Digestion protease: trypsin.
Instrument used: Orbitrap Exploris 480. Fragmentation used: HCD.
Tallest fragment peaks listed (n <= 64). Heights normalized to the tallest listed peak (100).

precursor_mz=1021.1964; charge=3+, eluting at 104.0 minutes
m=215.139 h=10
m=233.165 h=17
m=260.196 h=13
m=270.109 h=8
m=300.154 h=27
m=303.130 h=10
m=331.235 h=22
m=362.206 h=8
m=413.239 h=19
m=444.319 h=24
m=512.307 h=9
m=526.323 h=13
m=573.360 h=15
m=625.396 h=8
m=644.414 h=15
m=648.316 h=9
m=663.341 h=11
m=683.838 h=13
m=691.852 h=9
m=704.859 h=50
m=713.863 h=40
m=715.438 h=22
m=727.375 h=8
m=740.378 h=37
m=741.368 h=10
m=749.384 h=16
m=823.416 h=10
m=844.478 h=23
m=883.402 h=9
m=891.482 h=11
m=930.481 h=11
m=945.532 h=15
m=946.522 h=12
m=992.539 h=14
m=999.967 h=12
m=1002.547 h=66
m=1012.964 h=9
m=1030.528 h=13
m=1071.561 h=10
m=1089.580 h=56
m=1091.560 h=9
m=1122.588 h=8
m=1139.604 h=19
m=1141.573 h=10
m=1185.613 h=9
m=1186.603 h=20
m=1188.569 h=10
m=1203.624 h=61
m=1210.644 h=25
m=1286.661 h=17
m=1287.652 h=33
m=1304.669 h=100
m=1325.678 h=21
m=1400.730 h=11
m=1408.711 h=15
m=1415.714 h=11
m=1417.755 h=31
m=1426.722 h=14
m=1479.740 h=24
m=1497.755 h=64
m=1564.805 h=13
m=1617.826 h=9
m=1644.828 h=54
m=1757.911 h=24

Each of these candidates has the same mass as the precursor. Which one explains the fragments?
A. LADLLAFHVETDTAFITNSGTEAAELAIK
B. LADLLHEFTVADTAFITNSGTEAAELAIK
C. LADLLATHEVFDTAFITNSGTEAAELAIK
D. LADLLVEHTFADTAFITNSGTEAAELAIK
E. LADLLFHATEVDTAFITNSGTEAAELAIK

Which one? D, LADLLVEHTFADTAFITNSGTEAAELAIK.

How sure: 99%
Peak assignments: 215.139 internal IT, 260.196 y2+, 300.154 b3+, 303.130 internal TNS, 331.235 y3+, 362.206 internal FIT, 413.239 b4+, 444.319 y4+, 526.323 b5+, 573.360 y5+, 625.396 b6+, 663.341 b12++, 704.859 b13-H2O++, 713.863 b13++, 715.438 y7+, 740.378 b14-H2O++, 749.384 b14++, 844.478 y8+, 891.482 b8+, 945.532 y9+, 992.539 b9+, 1002.547 y10+, 1030.528 b19++, 1071.561 y11-H2O+, 1089.580 y11+, 1139.604 b10+, 1185.613 y12-H2O+, 1186.603 y12-NH3+, 1203.624 y12+, 1210.644 b11+, 1286.661 y13-H2O+, 1287.652 y13-NH3+, 1304.669 y13+, 1325.678 b12+, 1400.730 y14-NH3+, 1408.711 b13-H2O+, 1417.755 y14+, 1426.722 b13+, 1479.740 b14-H2O+, 1497.755 b14+, 1564.805 y15+, 1644.828 b15+, 1757.911 b16+